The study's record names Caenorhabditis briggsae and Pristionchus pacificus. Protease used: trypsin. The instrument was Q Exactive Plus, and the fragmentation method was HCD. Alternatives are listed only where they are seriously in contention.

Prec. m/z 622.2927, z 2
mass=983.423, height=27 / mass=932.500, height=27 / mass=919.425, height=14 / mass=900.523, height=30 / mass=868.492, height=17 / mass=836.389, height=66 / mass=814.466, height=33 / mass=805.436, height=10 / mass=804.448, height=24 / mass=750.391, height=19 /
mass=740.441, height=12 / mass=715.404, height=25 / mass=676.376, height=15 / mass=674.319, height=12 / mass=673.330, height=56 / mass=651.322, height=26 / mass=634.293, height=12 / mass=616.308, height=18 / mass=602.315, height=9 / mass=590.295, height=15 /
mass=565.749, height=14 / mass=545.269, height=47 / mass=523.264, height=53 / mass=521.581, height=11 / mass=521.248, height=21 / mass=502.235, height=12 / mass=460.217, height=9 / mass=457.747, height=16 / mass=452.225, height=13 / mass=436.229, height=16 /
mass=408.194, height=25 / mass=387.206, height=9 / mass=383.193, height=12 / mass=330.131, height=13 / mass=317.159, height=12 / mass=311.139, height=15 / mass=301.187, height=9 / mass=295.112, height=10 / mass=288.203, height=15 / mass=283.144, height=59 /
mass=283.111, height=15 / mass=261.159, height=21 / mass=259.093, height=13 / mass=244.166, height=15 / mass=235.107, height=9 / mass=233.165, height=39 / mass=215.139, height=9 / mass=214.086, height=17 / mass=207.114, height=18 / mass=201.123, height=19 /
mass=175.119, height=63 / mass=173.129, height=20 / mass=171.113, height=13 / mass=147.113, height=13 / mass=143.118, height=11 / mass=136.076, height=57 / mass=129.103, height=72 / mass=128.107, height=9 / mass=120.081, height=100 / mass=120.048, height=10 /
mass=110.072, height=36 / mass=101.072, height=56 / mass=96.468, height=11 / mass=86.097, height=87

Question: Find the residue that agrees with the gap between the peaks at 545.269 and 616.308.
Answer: Spacing 71.039 -> alanine (A), residue mass 71.037.

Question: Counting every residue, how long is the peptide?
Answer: The peptide is 11 residues long.

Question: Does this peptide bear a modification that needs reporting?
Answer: Yes, as follows: oxidation on M3.

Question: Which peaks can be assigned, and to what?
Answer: {"86.097": "imm. L/I", "120.081": "imm. F", "136.076": "imm. Y", "175.119": "y1", "233.165": "a2", "261.159": "b2", "408.194": "b3", "545.269": "y5", "565.749": "y10^2", "590.295": "p-CH4SO^2", "616.308": "y6", "673.330": "y7", "836.389": "y8", "919.425": "y9-CH4SO", "983.423": "y9"}

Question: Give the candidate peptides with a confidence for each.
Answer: IFM(ox)YGAPTGDR
How sure: firm

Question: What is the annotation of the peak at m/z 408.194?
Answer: m/z 408.194 corresponds to b3, i.e. the first 3 residues (IFM), charge 1+.

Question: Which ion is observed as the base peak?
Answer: That peak, m/z 120.081, is imm. F: the immonium ion of phenylalanine.